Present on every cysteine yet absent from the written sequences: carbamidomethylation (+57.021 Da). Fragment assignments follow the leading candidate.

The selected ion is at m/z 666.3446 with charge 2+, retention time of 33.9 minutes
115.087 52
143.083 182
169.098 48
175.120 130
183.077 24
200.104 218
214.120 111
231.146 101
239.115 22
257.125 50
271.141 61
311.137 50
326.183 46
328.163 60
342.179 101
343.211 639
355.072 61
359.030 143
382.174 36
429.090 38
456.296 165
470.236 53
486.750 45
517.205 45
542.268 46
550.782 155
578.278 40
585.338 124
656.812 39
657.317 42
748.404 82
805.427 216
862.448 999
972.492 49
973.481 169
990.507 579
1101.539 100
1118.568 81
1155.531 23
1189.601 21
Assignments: 115.087 = a2+; 143.083 = b2+; 169.098 = PA internal; 175.120 = y1+; 200.104 = AQ internal; 214.120 = b3+; 257.125 = QQ internal; 271.141 = AAQ internal; 326.183 = y3-NH3+; 328.163 = AQQ internal; 342.179 = b4+; 343.211 = y3+; 456.296 = y4+; 470.236 = b5+; 486.750 = y9-H2O++; 550.782 = y10-H2O++; 585.338 = y5+; 748.404 = y6+; 805.427 = y7+; 862.448 = y8+; 972.492 = y9-H2O+; 973.481 = y9-NH3+; 990.507 = y9+; 1101.539 = y10-NH3+; 1118.568 = y10+; 1189.601 = y11+
Assignment: AAAQQGGYEIPAR - very high
PTMs: none; Chemical formula: C57H90N18O19; Monoisotopic mass: 1330.6630 Da; Bond coverage: 10 of 12; Observed mass: 1330.675 Da; Order not fixed by the main ion series: P11-A12

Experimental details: The sample comes from Homo sapiens. Peptides were fragmented with HCD.